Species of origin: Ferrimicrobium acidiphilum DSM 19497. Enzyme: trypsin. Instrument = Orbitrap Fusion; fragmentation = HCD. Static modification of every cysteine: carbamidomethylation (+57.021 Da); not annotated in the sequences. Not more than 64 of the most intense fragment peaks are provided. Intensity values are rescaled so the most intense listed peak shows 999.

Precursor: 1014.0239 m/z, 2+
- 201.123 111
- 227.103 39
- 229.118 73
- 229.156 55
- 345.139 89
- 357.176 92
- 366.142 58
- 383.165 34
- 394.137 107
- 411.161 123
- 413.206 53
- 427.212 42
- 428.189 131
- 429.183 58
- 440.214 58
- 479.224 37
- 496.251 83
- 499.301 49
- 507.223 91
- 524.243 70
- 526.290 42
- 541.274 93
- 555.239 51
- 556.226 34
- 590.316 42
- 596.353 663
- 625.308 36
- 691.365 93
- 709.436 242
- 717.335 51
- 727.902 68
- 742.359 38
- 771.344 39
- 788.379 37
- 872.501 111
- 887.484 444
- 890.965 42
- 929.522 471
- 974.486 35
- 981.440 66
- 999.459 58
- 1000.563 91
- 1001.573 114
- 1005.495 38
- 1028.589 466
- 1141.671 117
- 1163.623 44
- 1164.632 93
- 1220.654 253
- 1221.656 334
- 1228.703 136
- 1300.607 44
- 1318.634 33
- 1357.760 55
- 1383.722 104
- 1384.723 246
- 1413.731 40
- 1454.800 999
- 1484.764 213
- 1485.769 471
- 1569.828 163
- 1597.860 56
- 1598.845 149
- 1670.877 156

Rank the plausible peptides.
DLQTDPESIVGYLPGPAVR, probability 99%

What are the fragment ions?
201.12 a2
227.10 internal-PE
229.12 b2
345.14 internal-QTD
357.18 b3
440.21 b4-H2O
499.30 y5
526.29 internal-PESIV
555.24 b5-H2O
556.23 b5-NH3
596.35 y6
709.44 y7
727.90 y14 2+
872.50 y8
890.97 y17-H2O 2+
929.52 y9
981.44 b9-H2O
999.46 b9
1028.59 y10
1141.67 y11
1228.70 y12
1300.61 b12-H2O
1318.63 b12
1357.76 y13
1454.80 y14
1569.83 y15
1670.88 y16

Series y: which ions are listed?
y5, y6, y7, y8, y9, y10, y11, y12, y13, y14, y15 and y16.